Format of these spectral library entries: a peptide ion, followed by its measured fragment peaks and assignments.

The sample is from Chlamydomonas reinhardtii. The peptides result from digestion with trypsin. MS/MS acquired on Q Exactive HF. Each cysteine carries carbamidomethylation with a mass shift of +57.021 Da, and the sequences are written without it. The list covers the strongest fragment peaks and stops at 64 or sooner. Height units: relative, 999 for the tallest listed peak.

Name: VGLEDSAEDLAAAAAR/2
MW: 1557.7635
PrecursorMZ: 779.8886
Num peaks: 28
120.081 25
129.102 29 a2
136.076 25
143.118 19 GL-28 internal
147.112 25
148.757 11
159.077 14 SA internal
171.113 29 GL internal
175.119 57 y1
210.713 38
219.136 23
314.766 38
429.271 33
459.266 107 y5
480.218 91
530.304 102 y6
534.237 116
643.385 224 y7
718.366 164
758.410 247 y8
808.448 268
887.453 423 y9
958.494 289 y10
977.516 250
1045.529 999 y11
1160.555 566 y12
1289.603 480 y13
1346.552 358
ID confidence: confident

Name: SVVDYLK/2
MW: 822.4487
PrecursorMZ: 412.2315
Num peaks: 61
114.092 13
120.081 56
129.102 124 y1-18
130.086 63 y1-17
136.076 154 Y immonium
141.102 10
143.118 87
147.113 103 y1
159.113 346 a2
165.065 19
167.093 33
175.118 42
178.061 28
187.108 87 b2
195.088 82
201.124 15
207.112 16
215.102 28
216.135 14
218.149 46
219.136 19
226.118 14
234.145 93
238.083 79
249.160 25
260.196 100 y2
261.124 35
263.144 14
266.077 146
279.097 29
288.202 14
308.172 34
313.260 14
331.233 27
351.168 44
371.240 13
379.161 412
381.213 131
408.195 24
423.236 465
444.319 52
449.222 40
453.342 15
464.248 32
476.261 54
478.273 25
483.364 16
485.796 43
492.245 482
538.283 177 y4
544.273 51
562.304 107
593.303 94
605.328 100
637.354 999 y5
641.325 315
678.259 53
751.291 33
753.365 29
755.323 226
927.547 133
ID confidence: fairly confident

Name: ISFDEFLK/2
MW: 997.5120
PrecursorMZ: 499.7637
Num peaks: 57
100.076 26
101.071 25
120.081 132 F immonium
128.071 32
130.086 13 y1-17
147.113 46 y1
166.086 16
169.098 16
173.128 73 a2
175.119 34
183.149 10
185.130 11
193.159 11
195.076 16
197.129 22
201.088 14
201.124 43 b2
207.113 18 SF-28 internal
210.556 44
211.145 12
212.104 14
228.134 52
233.165 16
235.107 23 SF internal
238.119 39
245.077 64 DE internal
256.129 215
260.197 65 y2
261.109 36
263.070 25
263.102 63 FD internal
271.144 13
277.096 90
280.128 19
289.187 66
314.172 36
323.206 26
337.152 23
350.134 102 SFD internal
369.214 89
369.658 28
392.144 307 FDE internal
407.266 107 y3
451.177 51
461.167 70
479.178 190 SFDE internal
506.262 65
511.223 74
517.143 38
536.307 157 y4
539.216 101 FDEF internal
551.289 68
626.240 81
645.358 70
651.334 272 y5
798.398 487 y6
885.431 999 y7
ID confidence: confident

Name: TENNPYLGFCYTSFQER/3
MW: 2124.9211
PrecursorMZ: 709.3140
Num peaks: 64
120.081 83 F immonium
129.102 36
130.087 12
133.042 33 C(cam) immonium
136.076 141 Y immonium
147.113 11
159.092 150
165.102 12
169.134 16
171.113 14
175.118 40 y1
177.102 10
187.144 33
197.129 19
199.178 18
201.122 30
203.102 15 a2
210.535 56
211.146 14
215.139 35
221.129 16
229.092 18
231.097 18 b2
233.128 32
237.123 42
249.121 17
261.123 37
265.119 31
270.180 21
274.187 44
276.170 62
283.144 64
296.106 23
304.160 26 y2
322.187 93
324.102 31
365.134 36
375.206 31
379.361 34
415.196 45 y3-17
416.083 42
432.212 49
501.282 65
525.257 62
554.287 59
579.287 134 y4
607.322 84
636.081 73
666.318 297 y5
749.355 103 y6-18
767.371 824 y6
824.362 250
846.395 143
853.434 182
930.430 915 y7
937.442 489
1001.554 999
1038.494 433
1043.613 70
1090.467 669 y8
1093.585 177
1108.520 573
1201.555 267
1269.140 241
ID confidence: confident